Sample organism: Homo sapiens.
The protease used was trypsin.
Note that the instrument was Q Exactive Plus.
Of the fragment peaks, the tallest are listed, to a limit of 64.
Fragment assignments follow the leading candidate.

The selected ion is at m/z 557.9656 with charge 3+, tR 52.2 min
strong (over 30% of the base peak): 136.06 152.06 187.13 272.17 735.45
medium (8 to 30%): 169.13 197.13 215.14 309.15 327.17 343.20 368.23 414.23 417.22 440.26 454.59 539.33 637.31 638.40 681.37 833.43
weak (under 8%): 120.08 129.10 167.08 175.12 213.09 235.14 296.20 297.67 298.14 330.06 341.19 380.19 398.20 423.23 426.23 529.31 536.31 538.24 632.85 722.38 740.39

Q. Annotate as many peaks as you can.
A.
175.12 y1
197.13 b2-H2O
215.14 b2
272.17 y2
296.20 int. VPV
309.15 int. PTQ-H2O
327.17 int. PTQ
343.20 b3
368.23 y7-H3PO4²⁺
398.20 int. QAPT
414.23 b4
417.22 y7²⁺
426.23 int. PTQV
440.26 y4-H3PO4
538.24 y4
539.33 y5-H3PO4
637.31 y5
638.40 y6-H3PO4
722.38 b7-H2O
735.45 y7-H3PO4
740.39 b7
833.43 y7

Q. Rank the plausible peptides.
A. TIQAPTQVPVVVS[+79.9663]PR 99%

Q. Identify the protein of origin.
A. ETS-related transcription factor Elf-1 (ELF1, P32519), residues 420 to 434.